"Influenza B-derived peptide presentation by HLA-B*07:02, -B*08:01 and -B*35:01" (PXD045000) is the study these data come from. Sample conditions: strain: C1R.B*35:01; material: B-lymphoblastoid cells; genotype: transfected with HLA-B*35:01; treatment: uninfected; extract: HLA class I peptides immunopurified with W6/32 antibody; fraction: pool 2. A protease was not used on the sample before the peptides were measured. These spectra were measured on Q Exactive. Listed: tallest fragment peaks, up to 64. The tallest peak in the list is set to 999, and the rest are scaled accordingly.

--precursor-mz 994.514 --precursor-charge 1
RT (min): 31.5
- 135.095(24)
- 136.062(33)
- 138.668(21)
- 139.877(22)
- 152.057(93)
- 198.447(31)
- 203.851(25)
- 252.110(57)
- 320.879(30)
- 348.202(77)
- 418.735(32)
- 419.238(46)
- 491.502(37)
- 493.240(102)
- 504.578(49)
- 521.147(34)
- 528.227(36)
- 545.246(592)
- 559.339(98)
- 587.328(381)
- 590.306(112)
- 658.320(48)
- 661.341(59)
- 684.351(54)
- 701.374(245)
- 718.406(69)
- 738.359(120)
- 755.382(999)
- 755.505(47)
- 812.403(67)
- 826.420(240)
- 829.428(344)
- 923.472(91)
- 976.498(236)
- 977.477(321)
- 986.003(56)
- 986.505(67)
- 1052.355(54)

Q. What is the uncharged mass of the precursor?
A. 993.507 Da, from (m/z − 1.00728) × 1.

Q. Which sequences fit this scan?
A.
1) APAPIHNQF: very strong, 99%

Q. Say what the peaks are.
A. 252.11 is internal HN, 348.20 is internal PIH, 419.24 is internal APIH, 545.25 is y4, 587.33 is b6, 590.31 is internal PIHNQ, 684.35 is b7-NH3, 701.37 is b7, 738.36 is y6-NH3, 755.38 is y6, 812.40 is b8-NH3, 826.42 is y7, 829.43 is b8, 923.47 is y8, 976.50 is precursor-H2O, 977.48 is precursor-NH3